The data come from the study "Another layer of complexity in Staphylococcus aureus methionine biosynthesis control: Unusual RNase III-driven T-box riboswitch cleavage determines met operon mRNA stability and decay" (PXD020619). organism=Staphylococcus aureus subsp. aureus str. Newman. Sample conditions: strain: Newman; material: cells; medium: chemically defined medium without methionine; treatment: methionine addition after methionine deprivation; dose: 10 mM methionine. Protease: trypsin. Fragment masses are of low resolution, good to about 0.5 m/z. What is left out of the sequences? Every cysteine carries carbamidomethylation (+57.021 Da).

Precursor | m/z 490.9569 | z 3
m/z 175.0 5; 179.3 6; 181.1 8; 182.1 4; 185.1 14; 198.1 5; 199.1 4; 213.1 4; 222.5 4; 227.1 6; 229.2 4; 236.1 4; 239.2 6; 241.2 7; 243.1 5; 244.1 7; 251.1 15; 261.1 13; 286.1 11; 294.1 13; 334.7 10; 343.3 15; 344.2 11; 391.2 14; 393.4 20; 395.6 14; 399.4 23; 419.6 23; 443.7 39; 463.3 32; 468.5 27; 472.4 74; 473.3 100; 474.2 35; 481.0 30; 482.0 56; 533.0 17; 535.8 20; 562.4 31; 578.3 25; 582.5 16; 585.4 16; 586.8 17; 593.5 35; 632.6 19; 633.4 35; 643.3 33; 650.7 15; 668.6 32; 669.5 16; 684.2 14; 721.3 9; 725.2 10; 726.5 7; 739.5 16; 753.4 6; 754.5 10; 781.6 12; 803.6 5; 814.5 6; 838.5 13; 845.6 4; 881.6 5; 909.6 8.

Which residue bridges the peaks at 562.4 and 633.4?
The distance between the peaks is 71.0, which fits the residue mass of alanine (A), 71.0.

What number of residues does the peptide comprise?
Residues: 14.

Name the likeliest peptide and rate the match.
LGIISTPGVAYLTR(+10.01) 99%

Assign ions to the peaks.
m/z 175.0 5 unassigned; 179.3 6 unassigned; 181.1 8 unassigned; 182.1 4 unassigned; 185.1 14 y1; 198.1 5 unassigned; 199.1 4 unassigned; 213.1 4 unassigned; 222.5 4 unassigned; 227.1 6 unassigned; 229.2 4 unassigned; 236.1 4 unassigned; 239.2 6 unassigned; 241.2 7 unassigned; 243.1 5 unassigned; 244.1 7 unassigned; 251.1 15 unassigned; 261.1 13 unassigned; 286.1 11 y2; 294.1 13 unassigned; 334.7 10 unassigned; 343.3 15 unassigned; 344.2 11 unassigned; 391.2 14 unassigned; 393.4 20 unassigned; 395.6 14 y7²⁺; 399.4 23 y3; 419.6 23 unassigned; 443.7 39 y8²⁺; 463.3 32 unassigned; 468.5 27 unassigned; 472.4 74 unassigned; 473.3 100 unassigned; 474.2 35 unassigned; 481.0 30 unassigned; 482.0 56 unassigned; 533.0 17 unassigned; 535.8 20 unassigned; 562.4 31 y4; 578.3 25 unassigned; 582.5 16 unassigned; 585.4 16 b6; 586.8 17 unassigned; 593.5 35 b12²⁺; 632.6 19 unassigned; 633.4 35 y5; 643.3 33 unassigned; 650.7 15 unassigned; 668.6 32 unassigned; 669.5 16 unassigned; 684.2 14 unassigned; 721.3 9 unassigned; 725.2 10 unassigned; 726.5 7 unassigned; 739.5 16 b8; 753.4 6 unassigned; 754.5 10 unassigned; 781.6 12 unassigned; 803.6 5 unassigned; 814.5 6 unassigned; 838.5 13 b9; 845.6 4 unassigned; 881.6 5 unassigned; 909.6 8 b10.

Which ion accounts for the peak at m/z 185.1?
The peak at m/z 185.1 is the ion y1, which here means the last residue (R), charge 1+.

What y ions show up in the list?
y1, y2, y3, y4, y5, y7 and y8.